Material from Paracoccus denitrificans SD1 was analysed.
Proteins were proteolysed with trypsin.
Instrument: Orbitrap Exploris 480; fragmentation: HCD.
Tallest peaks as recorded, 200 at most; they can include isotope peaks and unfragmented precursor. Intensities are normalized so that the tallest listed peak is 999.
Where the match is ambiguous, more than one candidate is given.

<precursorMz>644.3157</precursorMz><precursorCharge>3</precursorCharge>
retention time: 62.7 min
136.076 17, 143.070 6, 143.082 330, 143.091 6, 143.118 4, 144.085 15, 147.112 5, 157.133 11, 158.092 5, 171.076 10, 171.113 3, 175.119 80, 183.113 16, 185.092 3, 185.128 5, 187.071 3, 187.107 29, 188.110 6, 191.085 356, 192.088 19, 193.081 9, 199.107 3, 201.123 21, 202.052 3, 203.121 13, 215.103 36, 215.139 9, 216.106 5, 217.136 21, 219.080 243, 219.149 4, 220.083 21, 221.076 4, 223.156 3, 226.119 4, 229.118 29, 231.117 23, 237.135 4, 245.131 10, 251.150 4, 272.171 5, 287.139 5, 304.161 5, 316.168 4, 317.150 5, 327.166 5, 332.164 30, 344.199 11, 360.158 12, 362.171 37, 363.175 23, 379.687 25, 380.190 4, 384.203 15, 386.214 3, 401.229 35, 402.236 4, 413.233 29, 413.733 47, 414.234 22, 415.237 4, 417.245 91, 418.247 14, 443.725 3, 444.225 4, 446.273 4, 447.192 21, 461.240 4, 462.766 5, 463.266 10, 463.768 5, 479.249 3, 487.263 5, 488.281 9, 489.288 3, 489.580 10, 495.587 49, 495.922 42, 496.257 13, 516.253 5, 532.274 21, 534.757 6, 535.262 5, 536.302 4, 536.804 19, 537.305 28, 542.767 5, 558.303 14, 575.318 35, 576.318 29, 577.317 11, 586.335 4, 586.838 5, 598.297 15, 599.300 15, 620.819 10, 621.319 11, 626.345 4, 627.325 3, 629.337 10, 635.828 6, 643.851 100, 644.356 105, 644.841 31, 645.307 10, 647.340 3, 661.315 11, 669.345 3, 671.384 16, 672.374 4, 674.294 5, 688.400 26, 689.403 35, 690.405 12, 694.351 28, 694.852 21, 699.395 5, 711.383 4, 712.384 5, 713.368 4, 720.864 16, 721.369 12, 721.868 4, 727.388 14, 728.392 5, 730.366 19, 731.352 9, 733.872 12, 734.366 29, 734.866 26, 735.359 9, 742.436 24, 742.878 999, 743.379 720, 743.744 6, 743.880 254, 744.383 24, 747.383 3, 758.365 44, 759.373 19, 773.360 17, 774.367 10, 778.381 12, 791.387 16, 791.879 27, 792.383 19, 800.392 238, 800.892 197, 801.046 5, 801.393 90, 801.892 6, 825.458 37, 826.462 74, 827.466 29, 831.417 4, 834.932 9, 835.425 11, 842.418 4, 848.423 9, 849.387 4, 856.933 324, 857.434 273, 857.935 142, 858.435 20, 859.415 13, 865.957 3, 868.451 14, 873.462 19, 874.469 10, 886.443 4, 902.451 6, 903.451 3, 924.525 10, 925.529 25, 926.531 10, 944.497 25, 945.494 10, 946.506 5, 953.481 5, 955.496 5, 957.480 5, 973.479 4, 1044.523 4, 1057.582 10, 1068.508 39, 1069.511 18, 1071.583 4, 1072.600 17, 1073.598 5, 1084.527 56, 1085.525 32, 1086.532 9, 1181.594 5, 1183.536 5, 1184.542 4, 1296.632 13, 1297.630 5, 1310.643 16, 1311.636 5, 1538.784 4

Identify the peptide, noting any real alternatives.
SMLDPFRPQTPEDIER, 99%

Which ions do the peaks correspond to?
y1-NH3 (158.092), int. TP-CO (171.113), y1 (175.119), a2 (191.085), a2+i (192.088), int. TP (199.107), int. LD-CO (201.123), int. ML-CO (217.136), b2 (219.080), b2+i (220.083), int. PQ (226.119), int. LD (229.118), int. ML (245.131), y2-NH3 (287.139), y2 (304.161), int. PQT (327.166), b3 (332.164), int. MLD (360.158), y6²⁺ (379.687), y6²⁺+i (380.190), int. PFR (401.229), int. PFR+i (402.236), y3 (417.245), y3+i (418.247), b4 (447.192), int. DPFR (516.253), y4 (532.274), y9²⁺ (542.767), y10²⁺ (620.819), y10²⁺+i (621.319), int. PFRPQ (626.345), y5 (661.315), y11²⁺ (694.351), y11²⁺+i (694.852), int. PFRPQT (727.388), int. PFRPQT+i (728.392), y12-H2O²⁺ (733.872), y12-NH3²⁺ (734.366), y12-NH3²⁺+i (734.866), y12²⁺ (742.878), y12²⁺+i (743.379), y12²⁺+2i (743.880), y12²⁺+3i (744.383), y6 (758.365), y6+i (759.373), y13-H2O²⁺ (791.387), y13-NH3²⁺ (791.879), y13-NH3²⁺+i (792.383), y13²⁺ (800.392), y13²⁺+i (800.892), y13²⁺+2i (801.393), y13²⁺+3i (801.892), y14-NH3²⁺ (848.423), y14²⁺ (856.933), y14²⁺+i (857.434), y14²⁺+2i (857.935), y14²⁺+3i (858.435), y7 (859.415), y9 (1084.527), y9+i (1085.525), y9+2i (1086.532)
Looks chimeric with: VMIAMAIATNPR (2+, m/z 644.35): b2 (231.117), y2 (272.171), b3 (344.199), y3 (386.214), b4 (415.237), y4 (487.263), y5 (558.303), y6 (671.384), y8 (873.462), y9 (944.497), y10 (1057.582)